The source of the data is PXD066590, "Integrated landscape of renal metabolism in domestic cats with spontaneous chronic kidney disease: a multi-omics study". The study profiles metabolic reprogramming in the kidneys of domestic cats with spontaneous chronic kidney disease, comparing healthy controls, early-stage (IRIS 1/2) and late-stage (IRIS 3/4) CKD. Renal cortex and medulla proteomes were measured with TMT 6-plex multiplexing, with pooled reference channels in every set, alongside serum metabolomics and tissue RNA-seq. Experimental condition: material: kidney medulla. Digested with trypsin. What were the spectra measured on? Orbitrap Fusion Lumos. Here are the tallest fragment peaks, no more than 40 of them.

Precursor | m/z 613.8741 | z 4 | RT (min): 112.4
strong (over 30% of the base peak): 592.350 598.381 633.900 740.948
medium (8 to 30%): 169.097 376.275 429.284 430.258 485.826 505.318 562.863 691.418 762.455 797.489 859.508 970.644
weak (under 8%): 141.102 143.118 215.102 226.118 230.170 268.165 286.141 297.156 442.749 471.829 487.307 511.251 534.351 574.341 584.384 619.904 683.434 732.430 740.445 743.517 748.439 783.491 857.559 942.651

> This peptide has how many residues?
The peptide has 18 residues.

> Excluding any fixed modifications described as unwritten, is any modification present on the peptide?
Yes. The peptide carries the following: a TMT 6/10/11-plex tag on the N-terminus, a TMT 6/10/11-plex tag on K1 and a TMT 6/10/11-plex tag on K18.

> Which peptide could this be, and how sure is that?
[TMT6plex]-K[TMT6plex]GVNLPGAAVDLPAVSEK[TMT6plex]
Confidence in the match: very strong
Competing matches: none found

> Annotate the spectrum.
{"y1": 376.275, "y2": 505.318, "y3": 592.350, "y4": 691.418, "y5": 762.455, "y6": 859.508, "y6++": 430.258, "b3": 743.517, "b4": 857.559, "b4++": 429.284, "b5": 970.644, "b5++": 485.826, "b6++": 534.351, "b7++": 562.863, "b8++": 598.381, "b9++": 633.900, "b10++": 683.434, "b11++": 740.948, "b12++": 797.489, "y2-H2O": 487.307, "y3-H2O": 574.341, "b11-NH3++": 732.430, "a5": 942.651, "internal PA-CO": 141.102, "internal PA": 169.097, "internal VD": 215.102, "internal PGA": 226.118, "internal LPG": 268.165, "internal AVD": 286.141, "internal PGAA": 297.156, "internal PGAAVD": 511.251, "tag ion": 230.170}

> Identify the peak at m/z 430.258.
m/z: 430.258 | Ion: y6++ | Description: the last 6 residues (PAVSEK), charge 2+

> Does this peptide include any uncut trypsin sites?
Cleavage did not occur after K1; the total is 1.

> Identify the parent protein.
Pyruvate kinase PKM (PKM, P11979), residues 207 to 224.